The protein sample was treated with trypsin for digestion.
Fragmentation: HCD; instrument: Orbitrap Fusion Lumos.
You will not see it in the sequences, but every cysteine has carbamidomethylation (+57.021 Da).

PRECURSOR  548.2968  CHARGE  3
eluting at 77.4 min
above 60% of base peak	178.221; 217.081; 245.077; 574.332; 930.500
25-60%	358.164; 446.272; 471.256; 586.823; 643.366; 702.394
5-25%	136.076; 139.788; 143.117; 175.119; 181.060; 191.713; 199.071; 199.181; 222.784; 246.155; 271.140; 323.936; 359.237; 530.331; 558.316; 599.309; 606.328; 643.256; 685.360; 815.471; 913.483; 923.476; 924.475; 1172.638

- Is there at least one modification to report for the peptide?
  Yes, report a diglycine remnant of ubiquitin on K5.

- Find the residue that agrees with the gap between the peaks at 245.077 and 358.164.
  Subtraction gives 113.087, which matches the residue mass of leucine or isoleucine (L/I) (113.084).

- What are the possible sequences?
  DELLK[GG]DLQQSIAR
Posterior probability: 0.99

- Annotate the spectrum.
  b2 (245.077), y5 (574.332), a2 (217.081), y8 (930.500), y4 (446.272), y10²⁺ (643.366), y9²⁺ (586.823), b3 (358.164), y6 (702.394), b7²⁺ (471.256), y7 (815.471), y2 (246.155), y1 (175.119), y6-NH3 (685.360), y8-NH3 (913.483), b7-NH3 (924.475), y9 (1172.638), b7-H2O (923.476), b9²⁺ (599.309), y3 (359.237)